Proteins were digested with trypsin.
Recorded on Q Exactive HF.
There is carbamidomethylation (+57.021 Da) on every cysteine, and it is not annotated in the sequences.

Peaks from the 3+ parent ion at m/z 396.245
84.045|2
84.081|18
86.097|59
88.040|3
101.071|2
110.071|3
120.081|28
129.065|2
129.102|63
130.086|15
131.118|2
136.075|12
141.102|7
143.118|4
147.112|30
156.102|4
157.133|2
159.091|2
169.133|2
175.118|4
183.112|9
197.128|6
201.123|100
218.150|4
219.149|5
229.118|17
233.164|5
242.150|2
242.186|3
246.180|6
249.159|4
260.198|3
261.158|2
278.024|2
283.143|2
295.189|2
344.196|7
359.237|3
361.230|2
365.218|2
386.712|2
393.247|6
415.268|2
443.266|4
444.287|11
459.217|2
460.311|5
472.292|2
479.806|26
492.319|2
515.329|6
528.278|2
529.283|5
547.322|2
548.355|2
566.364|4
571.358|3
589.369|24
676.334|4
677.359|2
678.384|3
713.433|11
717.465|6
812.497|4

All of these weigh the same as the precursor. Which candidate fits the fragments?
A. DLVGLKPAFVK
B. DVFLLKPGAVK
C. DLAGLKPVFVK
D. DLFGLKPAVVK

The answer is DLAGLKPVFVK, option C.

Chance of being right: 0.99
Assigned peaks:
mz,ion
147.11,y(1)+
246.18,y(2)+
393.25,y(3)+
197.13,y(3)++
492.32,y(4)+
589.37,y(5)+
295.19,y(5)++
717.47,y(6)+
359.24,y(6)++
444.29,y(8)++
479.81,y(9)++
229.12,b(2)+
129.10,y(1)-H2O+
130.09,y(1)-NH3+
678.38,b(7)-NH3+
88.04,a(1)+
201.12,a(2)+
101.07,int AG-CO
129.07,int AG
242.15,int LAG
242.19,int LK
344.20,int PVF
443.27,int PVFV
472.29,int KPVF
84.08,imm. K-NH3
86.10,imm. L/I
120.08,imm. F